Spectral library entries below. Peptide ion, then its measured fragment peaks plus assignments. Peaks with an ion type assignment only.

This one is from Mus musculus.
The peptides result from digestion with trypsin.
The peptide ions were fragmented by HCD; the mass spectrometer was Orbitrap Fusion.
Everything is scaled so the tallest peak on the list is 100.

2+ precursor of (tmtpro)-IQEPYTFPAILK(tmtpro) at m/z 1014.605
120.0810 10 imm(F)
136.0763 6 imm(Y)
169.0977 7 internal-PA
305.2157 39 tag ion
390.3056 38 a1
418.3008 81 b1
451.3221 66 y1
509.2412 9 internal-PYTF
546.3589 58 b2
564.4066 36 y2
647.4073 21 a3
675.4020 89 b3
677.4904 24 y3
845.5814 100 y5
935.5225 13 b5
992.6489 17 y6
1018.5606 14 b6-H2O
1036.5667 22 b6
1165.6188 10 b7-H2O
1183.6359 13 b7
1184.6421 19 b7 iso1
1353.8152 19 y9
Confidence: secure, 99%

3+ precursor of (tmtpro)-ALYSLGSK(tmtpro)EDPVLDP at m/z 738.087
116.0713 64 y1
136.0764 34 imm(Y)
213.0882 24 y2-H2O
231.0987 29 y2
305.2170 31 tag ion
376.2567 25 b1
425.2426 25 y4-H2O
489.3409 33 b2
652.4052 37 b3
714.9456 15 b8²⁺
721.4259 32 b4-H2O
779.4607 16 b9²⁺
827.9723 12 b10-H2O²⁺
836.9805 100 b10²⁺
852.5212 17 b5
935.0389 22 b12²⁺
Confidence: secure, 99%

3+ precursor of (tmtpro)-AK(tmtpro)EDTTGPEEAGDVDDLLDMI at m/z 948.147
104.0531 20 imm(M)
201.1239 20 internal-DL-CO
229.1188 20 internal-DL
263.1436 26 y2
305.2161 11 tag ion
330.1301 12 internal-EEA
344.1478 10 internal-DDL
469.3025 15 b3²⁺
526.8189 45 b4²⁺
577.3410 13 b5²⁺
627.8655 42 b6²⁺
656.3787 67 b7²⁺
769.4224 66 b9²⁺
833.9464 100 b10²⁺
869.4628 47 b11²⁺
888.9791 11 b12-H2O²⁺
897.9703 19 b12²⁺
946.4795 22 b13-H2O²⁺
955.4885 97 b13²⁺
1005.0179 12 b14²⁺
1120.0494 44 b16²⁺
1290.6486 18 b19²⁺
1311.7473 13 b7
Confidence: secure, 99%

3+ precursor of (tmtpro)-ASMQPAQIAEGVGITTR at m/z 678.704
101.0710 11 imm(Q)
104.0530 8 imm(M)
141.1024 6 internal-PA-CO
169.0971 13 internal-PA
175.1189 14 y1
185.1287 6 internal-IA
201.0871 4 internal-AE
297.1563 44 internal-QPA
305.2157 10 tag ion
376.2534 9 b1
377.2157 7 y3
445.2762 5 b2-H2O
463.2858 25 b2
547.3212 17 y5
576.3163 7 b3-H2O
594.3265 33 b3
646.3840 6 y6
694.3894 11 a4
703.4111 32 y7
722.3848 100 b4
832.4545 23 y8
890.4747 14 b6
903.4915 60 y9
1016.5745 23 y10
1018.5433 9 b7
1127.6068 6 y11-NH3
1144.6322 20 y11
1312.7250 4 y13
Confidence: secure, 99%

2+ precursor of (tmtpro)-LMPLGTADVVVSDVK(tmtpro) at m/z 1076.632
305.2160 31 tag ion
390.3055 30 a1
418.3007 100 b1
451.3221 59 y1
521.3453 19 a2
549.3425 89 b2
550.3911 42 y2
555.2798 12 internal-PLGTAD
665.4189 10 y3
752.4501 37 y4
759.4778 21 b4
851.5181 23 y5
917.5410 8 b6
950.5884 27 y6
1049.6565 13 y7
1103.6130 32 b8
1202.6768 18 b9
1301.7478 30 b10
1393.7800 10 y11
1400.8175 13 b11
1603.9279 26 y13
Confidence: secure, 99%

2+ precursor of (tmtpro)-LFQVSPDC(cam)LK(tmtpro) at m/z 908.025
120.0817 14 imm(F)
305.2161 47 tag ion
390.3069 25 a1
418.3010 53 b1
451.3229 100 y1
565.3719 57 b2
693.4337 27 b3
724.4453 30 y3
899.0370 26 precursor-H2O²⁺
936.5242 54 y5
1023.5482 27 y6
Confidence: secure, 99%